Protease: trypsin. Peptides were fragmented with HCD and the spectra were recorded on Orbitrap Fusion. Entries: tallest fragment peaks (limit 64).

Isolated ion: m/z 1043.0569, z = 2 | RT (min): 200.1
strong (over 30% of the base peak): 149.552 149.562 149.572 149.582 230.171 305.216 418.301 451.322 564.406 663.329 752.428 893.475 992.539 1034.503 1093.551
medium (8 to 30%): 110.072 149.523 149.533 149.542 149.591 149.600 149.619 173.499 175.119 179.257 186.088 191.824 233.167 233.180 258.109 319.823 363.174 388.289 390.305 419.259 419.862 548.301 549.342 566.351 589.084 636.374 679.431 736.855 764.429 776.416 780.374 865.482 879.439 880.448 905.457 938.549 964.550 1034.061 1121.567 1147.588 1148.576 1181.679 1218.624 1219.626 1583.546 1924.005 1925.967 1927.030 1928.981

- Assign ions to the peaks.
  451.322 -> y1; 663.329 -> b3; 564.406 -> y2; 305.216 -> tag ion; 1034.503 -> b6; 905.457 -> b5; 938.549 -> y6; 776.416 -> b4; 679.431 -> y3; 1218.624 -> b8; 1147.588 -> b7; 419.259 -> b1; 548.301 -> b2; 1034.061 -> prec-H2O++

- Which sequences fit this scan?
  1) (tmtpro)-NEDLEEIASTDLK(tmtpro) - 90%